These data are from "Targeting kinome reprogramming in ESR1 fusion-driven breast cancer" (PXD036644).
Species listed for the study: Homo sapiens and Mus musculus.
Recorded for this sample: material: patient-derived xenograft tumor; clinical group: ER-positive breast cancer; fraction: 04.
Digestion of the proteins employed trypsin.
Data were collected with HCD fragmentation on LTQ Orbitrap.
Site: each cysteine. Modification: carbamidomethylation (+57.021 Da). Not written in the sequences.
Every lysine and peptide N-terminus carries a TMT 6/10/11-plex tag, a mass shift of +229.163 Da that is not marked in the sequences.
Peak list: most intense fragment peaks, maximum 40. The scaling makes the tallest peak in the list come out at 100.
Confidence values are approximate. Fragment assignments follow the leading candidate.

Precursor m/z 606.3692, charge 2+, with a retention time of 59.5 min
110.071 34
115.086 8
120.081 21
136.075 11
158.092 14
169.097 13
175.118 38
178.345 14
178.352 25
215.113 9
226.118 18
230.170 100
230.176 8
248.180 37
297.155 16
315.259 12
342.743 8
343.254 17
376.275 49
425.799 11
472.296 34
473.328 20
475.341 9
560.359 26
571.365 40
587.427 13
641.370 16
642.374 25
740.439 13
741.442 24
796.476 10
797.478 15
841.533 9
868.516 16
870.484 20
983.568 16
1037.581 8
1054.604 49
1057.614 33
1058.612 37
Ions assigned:
ion	m/z
y_1	175.118
y_6	641.370
y_7	740.439
b_1	343.254
b_2	472.296
b_3	571.365
b_5	796.476
y_1-NH3	158.092
y_2-NH3	215.113
a_1	315.259
int PQA	297.155
tag ion	230.170
Match: LEVPQALGR
How sure: 99%
Intensity explained: 36% | Cleavages seen: 5 of 8 | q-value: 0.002